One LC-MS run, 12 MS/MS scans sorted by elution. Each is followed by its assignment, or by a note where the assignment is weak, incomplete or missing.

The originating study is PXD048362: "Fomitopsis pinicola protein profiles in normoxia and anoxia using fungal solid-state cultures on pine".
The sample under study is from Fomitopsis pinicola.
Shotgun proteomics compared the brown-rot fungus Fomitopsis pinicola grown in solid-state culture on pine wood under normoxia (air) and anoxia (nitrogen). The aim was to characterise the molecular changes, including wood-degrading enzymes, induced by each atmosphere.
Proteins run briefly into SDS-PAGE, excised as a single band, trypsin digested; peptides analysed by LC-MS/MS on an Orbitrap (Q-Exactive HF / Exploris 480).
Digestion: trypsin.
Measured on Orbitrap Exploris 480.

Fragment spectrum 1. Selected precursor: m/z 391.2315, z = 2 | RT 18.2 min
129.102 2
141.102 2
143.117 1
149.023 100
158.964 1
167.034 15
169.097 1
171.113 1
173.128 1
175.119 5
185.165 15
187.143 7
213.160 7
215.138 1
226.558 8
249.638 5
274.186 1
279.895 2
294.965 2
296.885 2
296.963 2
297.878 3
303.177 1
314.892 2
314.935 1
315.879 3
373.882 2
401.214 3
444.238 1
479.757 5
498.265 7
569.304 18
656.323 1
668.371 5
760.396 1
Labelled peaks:
175.119 y1
401.214 y3
498.265 y4
249.638 y4(2+)
569.304 y5
668.371 y6
213.160 b2
185.165 a2
Match: IVAPPER
Estimated probability: 90%

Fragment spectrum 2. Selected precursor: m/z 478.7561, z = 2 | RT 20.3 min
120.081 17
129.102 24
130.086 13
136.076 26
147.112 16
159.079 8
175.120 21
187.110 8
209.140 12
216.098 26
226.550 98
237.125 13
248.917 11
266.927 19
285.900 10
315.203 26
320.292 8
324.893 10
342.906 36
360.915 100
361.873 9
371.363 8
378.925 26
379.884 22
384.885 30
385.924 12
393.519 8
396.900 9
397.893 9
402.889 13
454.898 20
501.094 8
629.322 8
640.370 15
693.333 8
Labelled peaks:
147.112 y1
315.203 y3
640.370 y6
216.098 b2
129.102 y1-H2O
130.086 y1-NH3
Match: TNTPLDPAK
Estimated probability: 65%

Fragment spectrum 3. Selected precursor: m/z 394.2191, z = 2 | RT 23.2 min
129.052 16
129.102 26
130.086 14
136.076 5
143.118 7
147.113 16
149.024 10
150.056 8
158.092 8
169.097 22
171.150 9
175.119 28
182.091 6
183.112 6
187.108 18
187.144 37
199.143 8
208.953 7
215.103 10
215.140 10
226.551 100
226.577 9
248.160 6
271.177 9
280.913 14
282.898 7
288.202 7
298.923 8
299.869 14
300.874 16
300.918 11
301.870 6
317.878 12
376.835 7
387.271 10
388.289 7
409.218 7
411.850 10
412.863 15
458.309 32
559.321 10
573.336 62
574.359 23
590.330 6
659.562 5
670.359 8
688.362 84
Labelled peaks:
175.119 y1
288.202 y2
387.271 y3
458.309 y4
573.336 y5
688.362 y6
215.103 b2
158.092 y1-NH3
271.177 y2-NH3
187.108 a2
Match: VDDAVLR
Estimated probability: 65%
Other candidates: VDDAVIR - 30%

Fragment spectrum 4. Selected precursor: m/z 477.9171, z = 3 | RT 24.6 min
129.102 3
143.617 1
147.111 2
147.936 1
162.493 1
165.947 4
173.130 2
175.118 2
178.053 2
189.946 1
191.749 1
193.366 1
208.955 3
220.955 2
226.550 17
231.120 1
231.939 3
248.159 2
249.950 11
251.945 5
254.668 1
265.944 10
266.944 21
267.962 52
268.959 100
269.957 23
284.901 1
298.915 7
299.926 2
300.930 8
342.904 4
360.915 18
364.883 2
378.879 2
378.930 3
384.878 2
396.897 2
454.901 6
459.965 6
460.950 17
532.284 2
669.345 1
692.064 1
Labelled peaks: -
Match: no reliable match

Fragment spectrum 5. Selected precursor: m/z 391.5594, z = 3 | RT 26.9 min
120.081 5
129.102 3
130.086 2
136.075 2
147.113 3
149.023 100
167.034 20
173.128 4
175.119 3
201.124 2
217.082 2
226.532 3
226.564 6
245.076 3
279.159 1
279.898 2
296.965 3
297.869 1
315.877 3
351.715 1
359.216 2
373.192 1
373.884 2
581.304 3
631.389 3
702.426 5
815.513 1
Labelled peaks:
175.119 y1
631.389 y5
702.426 y6
351.715 y6(2+)
815.513 y7
201.124 a2
Match: LDELATNLKR
Estimated probability: 90%

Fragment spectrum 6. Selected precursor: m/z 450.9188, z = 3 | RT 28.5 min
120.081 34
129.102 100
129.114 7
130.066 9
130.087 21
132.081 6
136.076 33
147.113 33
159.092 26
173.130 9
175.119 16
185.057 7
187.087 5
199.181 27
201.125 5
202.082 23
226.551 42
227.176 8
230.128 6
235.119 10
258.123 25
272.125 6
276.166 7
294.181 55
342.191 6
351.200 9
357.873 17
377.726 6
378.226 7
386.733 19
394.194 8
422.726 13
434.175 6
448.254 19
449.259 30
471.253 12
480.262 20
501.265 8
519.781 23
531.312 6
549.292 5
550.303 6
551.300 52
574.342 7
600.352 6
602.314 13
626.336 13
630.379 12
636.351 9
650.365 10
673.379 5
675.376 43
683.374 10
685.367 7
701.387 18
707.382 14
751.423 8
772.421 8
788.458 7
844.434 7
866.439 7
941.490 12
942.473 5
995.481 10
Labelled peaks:
147.113 y1
294.181 y2
480.262 y3
551.300 y4
650.365 y5
751.423 y6
866.439 y7
995.481 y8
626.336 y10(2+)
701.387 b6
351.200 b6(2+)
129.102 y1-H2O
130.087 y1-NH3
683.374 b6-H2O
342.191 b6-H2O(2+)
501.265 internal KKED
120.081 F immonium
159.092 W immonium
Match: VKKEDTVAWFK
Estimated probability: 99%

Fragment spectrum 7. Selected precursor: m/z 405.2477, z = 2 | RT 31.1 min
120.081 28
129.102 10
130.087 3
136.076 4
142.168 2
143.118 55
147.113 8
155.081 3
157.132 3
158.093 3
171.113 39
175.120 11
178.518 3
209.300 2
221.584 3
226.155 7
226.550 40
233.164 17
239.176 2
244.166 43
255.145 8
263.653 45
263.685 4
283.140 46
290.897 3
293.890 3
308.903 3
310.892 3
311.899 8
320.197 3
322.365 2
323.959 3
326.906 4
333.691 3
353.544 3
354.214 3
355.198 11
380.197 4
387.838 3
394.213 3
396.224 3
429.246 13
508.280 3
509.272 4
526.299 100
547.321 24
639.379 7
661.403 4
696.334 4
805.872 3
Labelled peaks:
147.113 y1
244.166 y2
429.246 y4
526.299 y5
263.653 y5(2+)
639.379 y6
320.197 y6(2+)
171.113 b2
129.102 y1-H2O
130.087 y1-NH3
226.155 y2-H2O
354.214 y3-H2O
355.198 y3-NH3
509.272 y5-NH3
143.118 a2
155.081 internal PG
283.140 internal PGQ
396.224 internal LPGQ
Match: GLLPGQPK
Estimated probability: 99%

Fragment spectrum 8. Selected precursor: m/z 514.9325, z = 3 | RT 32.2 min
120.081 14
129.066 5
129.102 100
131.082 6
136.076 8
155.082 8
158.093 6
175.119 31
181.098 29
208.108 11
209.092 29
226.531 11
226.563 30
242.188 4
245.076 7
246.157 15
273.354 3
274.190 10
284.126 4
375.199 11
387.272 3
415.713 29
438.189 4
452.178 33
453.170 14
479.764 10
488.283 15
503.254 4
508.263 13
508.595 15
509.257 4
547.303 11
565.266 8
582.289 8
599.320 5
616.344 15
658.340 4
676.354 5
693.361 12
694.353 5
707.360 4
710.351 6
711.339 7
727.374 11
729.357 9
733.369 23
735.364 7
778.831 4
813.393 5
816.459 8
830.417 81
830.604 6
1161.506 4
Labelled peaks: -
Match: unknown

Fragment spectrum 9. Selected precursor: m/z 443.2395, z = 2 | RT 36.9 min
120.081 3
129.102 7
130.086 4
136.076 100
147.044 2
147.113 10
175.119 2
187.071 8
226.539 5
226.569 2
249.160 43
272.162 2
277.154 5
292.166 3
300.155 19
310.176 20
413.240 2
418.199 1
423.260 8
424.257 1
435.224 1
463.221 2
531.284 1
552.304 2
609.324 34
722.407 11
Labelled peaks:
147.113 y1
310.176 y2
423.260 y3
552.304 y4
609.324 y5
722.407 y6
277.154 b2
463.221 b4
129.102 y1-H2O
130.086 y1-NH3
292.166 y2-H2O
249.160 a2
435.224 a4
187.071 internal GE
300.155 internal IGE
413.240 internal IGEL
136.076 Y immonium
Match: YIGELYK
Estimated probability: 95%

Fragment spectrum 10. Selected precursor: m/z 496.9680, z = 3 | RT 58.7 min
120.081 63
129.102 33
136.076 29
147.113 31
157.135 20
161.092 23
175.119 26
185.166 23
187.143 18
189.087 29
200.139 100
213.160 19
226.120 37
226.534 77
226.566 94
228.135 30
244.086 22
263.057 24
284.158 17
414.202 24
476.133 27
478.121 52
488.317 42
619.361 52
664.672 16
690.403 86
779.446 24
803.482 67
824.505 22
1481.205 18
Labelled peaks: -
Match: unassigned

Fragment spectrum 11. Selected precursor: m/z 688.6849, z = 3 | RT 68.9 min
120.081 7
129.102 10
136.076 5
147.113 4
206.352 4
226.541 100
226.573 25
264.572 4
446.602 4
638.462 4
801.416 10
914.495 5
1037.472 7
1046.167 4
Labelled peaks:
147.113 y1
801.416 y7
914.495 y8
1037.472 b11
129.102 y1-H2O
120.081 F immonium
Match: IGPSHQAGSDSLLTASTFFK
Estimated probability: 60%

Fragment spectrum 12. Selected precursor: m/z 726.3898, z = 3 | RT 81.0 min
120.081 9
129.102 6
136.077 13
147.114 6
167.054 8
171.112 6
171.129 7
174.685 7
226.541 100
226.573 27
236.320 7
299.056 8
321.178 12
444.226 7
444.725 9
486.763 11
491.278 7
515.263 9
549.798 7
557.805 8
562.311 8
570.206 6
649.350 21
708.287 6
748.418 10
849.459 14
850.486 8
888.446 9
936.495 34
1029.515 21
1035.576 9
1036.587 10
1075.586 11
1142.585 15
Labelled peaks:
147.114 y1
321.178 y3
491.278 y5
562.311 y6
649.350 y7
748.418 y8
849.459 y9
936.495 y10
1035.576 y11
1029.515 b12
515.263 b12(2+)
1142.585 b13
129.102 y1-H2O
1036.587 y11 iso1
Match: AAPAAHAGPLDGLVSTVSAAVSSK
Estimated probability: 90%